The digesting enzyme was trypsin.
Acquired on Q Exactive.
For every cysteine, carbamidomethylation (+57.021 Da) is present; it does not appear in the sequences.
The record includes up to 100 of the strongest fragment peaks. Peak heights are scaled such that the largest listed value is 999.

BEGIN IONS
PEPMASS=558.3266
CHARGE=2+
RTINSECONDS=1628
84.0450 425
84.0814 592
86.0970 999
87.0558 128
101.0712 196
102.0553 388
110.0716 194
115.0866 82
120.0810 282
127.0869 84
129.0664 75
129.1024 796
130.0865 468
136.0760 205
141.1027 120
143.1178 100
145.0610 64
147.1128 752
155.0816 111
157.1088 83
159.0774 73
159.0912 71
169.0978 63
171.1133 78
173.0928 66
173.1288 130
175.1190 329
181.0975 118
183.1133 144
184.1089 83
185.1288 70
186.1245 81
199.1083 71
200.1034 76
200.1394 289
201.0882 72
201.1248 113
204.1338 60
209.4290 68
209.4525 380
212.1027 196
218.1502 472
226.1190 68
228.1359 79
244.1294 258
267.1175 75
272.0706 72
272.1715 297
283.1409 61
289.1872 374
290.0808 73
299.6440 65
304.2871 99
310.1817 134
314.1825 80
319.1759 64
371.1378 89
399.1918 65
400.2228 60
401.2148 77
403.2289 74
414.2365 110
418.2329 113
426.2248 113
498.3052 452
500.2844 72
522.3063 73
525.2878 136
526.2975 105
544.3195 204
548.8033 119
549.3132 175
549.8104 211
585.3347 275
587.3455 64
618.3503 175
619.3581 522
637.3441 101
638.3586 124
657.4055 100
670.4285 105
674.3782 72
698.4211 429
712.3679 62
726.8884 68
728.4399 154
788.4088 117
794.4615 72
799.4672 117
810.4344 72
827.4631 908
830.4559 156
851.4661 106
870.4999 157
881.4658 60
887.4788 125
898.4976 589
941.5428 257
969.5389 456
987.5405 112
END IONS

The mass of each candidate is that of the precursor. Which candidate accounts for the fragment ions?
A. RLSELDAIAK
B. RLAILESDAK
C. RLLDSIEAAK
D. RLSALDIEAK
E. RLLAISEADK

C - RLLDSIEAAK. Match counts for b and y ions: 4 for A, 4 for B, 12 for C, 4 for D and 2 for E.

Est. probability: 0.99
Identified fragments:
86.0970	immonium L/I
827.4631	b7
129.1024	y1-H2O
147.1128	y1
84.0814	immonium K-NH3
898.4976	b8
218.1502	y2
130.0865	y1-NH3
969.5389	b9
498.3052	b4
698.4211	b6
84.0450	immonium E-H2O
102.0553	immonium E
289.1872	y3
200.1394	y2-H2O
585.3347	b5
941.5428	a9
549.8104	prec-NH3++
618.3503	y6
870.4999	a8
799.4672	a7
418.2329	y4
201.1248	y2-NH3
414.2365	b7++
670.4285	a6
810.4344	b7-NH3
400.2228	y4-H2O
881.4658	b8-NH3